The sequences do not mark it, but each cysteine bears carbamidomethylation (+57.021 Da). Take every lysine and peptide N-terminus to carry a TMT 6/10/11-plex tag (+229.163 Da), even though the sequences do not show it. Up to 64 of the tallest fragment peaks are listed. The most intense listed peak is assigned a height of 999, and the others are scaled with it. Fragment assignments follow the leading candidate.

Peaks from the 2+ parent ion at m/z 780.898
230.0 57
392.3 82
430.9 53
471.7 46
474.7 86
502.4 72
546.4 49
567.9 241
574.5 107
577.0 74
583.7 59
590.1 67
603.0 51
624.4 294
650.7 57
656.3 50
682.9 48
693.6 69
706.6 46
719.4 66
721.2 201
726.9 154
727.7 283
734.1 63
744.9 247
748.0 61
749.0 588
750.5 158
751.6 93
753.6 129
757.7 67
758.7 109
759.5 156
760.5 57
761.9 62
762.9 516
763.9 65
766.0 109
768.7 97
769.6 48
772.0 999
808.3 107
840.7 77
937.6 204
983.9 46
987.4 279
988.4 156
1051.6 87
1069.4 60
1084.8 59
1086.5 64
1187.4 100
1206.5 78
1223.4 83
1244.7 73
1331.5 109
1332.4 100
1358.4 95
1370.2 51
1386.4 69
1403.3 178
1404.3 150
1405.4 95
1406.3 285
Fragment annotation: y5 624.4 | y6 +E 753.6 | y8 +FS 987.4 | y9 +V 1086.5 | y10 +T 1187.4 | y11 +G 1244.7 | b4 574.5 | b5 +F 721.2 | b6 +S 808.3 | b7 +E 937.6 | b8 +N 1051.6 | b10 +TA 1223.4 | y3-NH3 392.3 | y9-NH3 1069.4 | b10-NH3 1206.5 | a4 546.4 | a5 693.6 | p-H2O 2+ 772.0 | y8 isotope 988.4
Proposed peptide: SGTVFSENTAYR 0.99
Modified residues: only the fixed ones
Elemental formula: C65[13C]4H106N17[15N]O23
Monoisotopic mass: 1559.7783 Da
Explained intensity: 38%
Protein match: Ethanolamine-phosphate phospho-lyase (Etnppl, Q8BWU8)
Protein positions: 444-455
Neutral mass: 1559.781 Da

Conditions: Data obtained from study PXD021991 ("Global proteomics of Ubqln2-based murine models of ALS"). Species listed for the study: Homo sapiens and Mus musculus. Experimental condition: material: hippocampus; tmt channels: Ubqln2 knockout and wild type littermates mixed; method: TMT10-plex SPS-MS3, Orbitrap Fusion; fraction: 3. Proteins were proteolysed with trypsin. Ion dissociation was performed by CID. Fragments were measured at unit resolution, so match them within 0.5 m/z.